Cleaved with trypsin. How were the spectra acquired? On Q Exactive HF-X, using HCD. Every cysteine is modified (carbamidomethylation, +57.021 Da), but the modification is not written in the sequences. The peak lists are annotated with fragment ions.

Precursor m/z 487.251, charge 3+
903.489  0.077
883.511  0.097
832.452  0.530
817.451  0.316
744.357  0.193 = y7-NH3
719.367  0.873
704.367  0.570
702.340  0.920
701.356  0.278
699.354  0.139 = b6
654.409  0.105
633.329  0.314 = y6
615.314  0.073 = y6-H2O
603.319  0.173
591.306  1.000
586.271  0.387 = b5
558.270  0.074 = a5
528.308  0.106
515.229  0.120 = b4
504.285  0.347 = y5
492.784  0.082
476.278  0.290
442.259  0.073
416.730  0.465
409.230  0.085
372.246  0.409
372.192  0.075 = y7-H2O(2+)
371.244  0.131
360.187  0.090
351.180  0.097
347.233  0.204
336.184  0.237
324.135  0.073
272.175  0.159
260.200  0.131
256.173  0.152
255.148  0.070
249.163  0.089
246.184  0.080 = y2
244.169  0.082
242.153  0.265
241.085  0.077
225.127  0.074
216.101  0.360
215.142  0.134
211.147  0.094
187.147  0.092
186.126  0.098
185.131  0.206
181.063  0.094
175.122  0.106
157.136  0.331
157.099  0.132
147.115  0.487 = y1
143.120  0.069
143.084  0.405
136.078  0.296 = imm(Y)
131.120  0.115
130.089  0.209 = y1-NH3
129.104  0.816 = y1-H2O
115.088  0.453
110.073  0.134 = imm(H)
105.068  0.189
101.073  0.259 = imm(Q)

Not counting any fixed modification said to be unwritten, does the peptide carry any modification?
The answer is no.

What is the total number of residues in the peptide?
It has 13 residues.

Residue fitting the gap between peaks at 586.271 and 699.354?
Taking the difference yields 113.083, in agreement with leucine or isoleucine (L/I), residue mass 113.084.

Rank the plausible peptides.
YVHDALQEGSNVK - confident

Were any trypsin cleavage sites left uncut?
The peptide contains none.

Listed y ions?
y1, y2, y5 and y6.

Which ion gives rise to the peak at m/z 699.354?
It is b6 at m/z 699.354: the first 6 residues (YVHDAL), charge 1+.

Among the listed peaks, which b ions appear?
b4, b5 and b6.